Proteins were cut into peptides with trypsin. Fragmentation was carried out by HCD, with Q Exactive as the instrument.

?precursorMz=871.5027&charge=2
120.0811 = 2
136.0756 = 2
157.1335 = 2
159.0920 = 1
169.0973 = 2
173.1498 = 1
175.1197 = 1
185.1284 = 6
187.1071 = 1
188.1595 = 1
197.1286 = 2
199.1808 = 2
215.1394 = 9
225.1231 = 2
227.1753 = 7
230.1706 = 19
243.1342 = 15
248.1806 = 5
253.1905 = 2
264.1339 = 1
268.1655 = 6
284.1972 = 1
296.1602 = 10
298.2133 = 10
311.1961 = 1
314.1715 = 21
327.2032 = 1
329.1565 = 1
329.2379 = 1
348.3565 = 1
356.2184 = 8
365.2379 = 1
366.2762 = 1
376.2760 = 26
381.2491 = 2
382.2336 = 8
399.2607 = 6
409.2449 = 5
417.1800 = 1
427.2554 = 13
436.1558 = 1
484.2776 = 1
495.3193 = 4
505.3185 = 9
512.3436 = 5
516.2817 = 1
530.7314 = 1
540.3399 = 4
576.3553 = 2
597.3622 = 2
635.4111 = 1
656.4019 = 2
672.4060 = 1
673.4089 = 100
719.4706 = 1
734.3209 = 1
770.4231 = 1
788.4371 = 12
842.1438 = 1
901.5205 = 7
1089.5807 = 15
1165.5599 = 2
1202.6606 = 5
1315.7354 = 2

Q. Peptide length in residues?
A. 14 amino acid residues.

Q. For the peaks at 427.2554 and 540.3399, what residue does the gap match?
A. Between the peaks lies a gap of 113.0845, matching leucine or isoleucine (L/I), for which the residue mass is 113.0841.

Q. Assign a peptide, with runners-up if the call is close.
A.
#1 ELAILLGMLDPAEK(tmt), probability 99%

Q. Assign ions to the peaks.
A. {"157.1335": "int(LA-CO)", "169.0973": "int(PA)", "185.1284": "int(LA)", "199.1808": "int(IL-CO)", "215.1394": "a2", "225.1231": "b2-H2O", "227.1753": "int(IL)", "230.1706": "whole tag", "243.1342": "b2", "284.1972": "int(LLG)", "296.1602": "b3-H2O", "298.2133": "int(LAI)", "314.1715": "b3", "376.2760": "y1", "399.2607": "a4", "409.2449": "b4-H2O", "417.1800": "int(GMLD)", "427.2554": "b4", "505.3185": "y2", "512.3436": "a5", "540.3399": "b5", "576.3553": "y3", "635.4111": "b6-H2O", "673.4089": "y4", "770.4231": "y5-H2O", "788.4371": "y5", "901.5205": "y6", "1089.5807": "y8", "1202.6606": "y9"}

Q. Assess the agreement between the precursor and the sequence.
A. Calculated m/z 871.5022 implies an error of +0.6 ppm.

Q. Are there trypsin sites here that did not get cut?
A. None.

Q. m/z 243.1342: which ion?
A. The peak at m/z 243.1342 comes from b2, that is, the first 2 residues (EL), charge 1+.

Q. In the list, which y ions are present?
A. y1, y2, y3, y4, y5, y6, y8 and y9.